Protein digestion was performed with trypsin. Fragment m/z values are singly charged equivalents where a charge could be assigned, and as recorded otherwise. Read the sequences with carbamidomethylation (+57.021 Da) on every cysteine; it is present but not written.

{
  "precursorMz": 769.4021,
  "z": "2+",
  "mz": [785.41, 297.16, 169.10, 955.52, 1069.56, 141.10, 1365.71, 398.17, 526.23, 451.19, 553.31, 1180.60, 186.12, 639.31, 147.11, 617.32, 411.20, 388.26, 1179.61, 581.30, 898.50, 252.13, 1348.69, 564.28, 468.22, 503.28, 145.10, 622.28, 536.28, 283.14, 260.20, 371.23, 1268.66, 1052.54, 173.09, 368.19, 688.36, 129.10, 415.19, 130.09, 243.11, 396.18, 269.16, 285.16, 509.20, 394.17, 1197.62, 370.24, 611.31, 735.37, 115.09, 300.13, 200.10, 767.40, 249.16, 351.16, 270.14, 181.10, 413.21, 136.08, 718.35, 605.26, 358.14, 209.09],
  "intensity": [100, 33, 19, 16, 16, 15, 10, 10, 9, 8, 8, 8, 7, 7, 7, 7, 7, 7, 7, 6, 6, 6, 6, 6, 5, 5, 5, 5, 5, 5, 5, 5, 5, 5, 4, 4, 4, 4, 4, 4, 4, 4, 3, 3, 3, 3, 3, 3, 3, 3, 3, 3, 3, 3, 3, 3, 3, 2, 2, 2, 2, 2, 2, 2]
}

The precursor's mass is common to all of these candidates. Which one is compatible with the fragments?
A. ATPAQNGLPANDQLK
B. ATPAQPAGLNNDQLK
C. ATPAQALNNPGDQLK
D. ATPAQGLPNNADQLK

Answer A: ATPAQNGLPANDQLK. b and y ions with a match: 15 for A, 11 for B, 11 for C and 11 for D.

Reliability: almost certain, 99%
Labelled peaks: y7 at 785.41, int. PAQ at 297.16, int. PA at 169.10, y9 at 955.52, y10 at 1069.56, int. PA-CO at 141.10, y13 at 1365.71, int. PAND at 398.17, int. PANDQ at 526.23, y11-NH3 at 1180.60, int. PANDQL at 639.31, y1 at 147.11, y5 at 617.32, int. PAQN at 411.20, y3 at 388.26, y11-H2O at 1179.61, int. PAQNGL at 581.30, y8 at 898.50, b3-H2O at 252.13, y13-NH3 at 1348.69, int. PAQNG at 468.22, y4 at 503.28, a2 at 145.10, int. PAN at 283.14, y2 at 260.20, y3-NH3 at 371.23, y12 at 1268.66, y10-NH3 at 1052.54, b2 at 173.09, y6 at 688.36, y1-H2O at 129.10, y1-NH3 at 130.09, int. QN at 243.11, int. NGL at 285.16, y11 at 1197.62, y3-H2O at 370.24, b8-H2O at 735.37, int. QNG at 300.13, int. AQ at 200.10, y7-H2O at 767.40, b3 at 270.14, int. QNGL at 413.21, int. NDQ at 358.14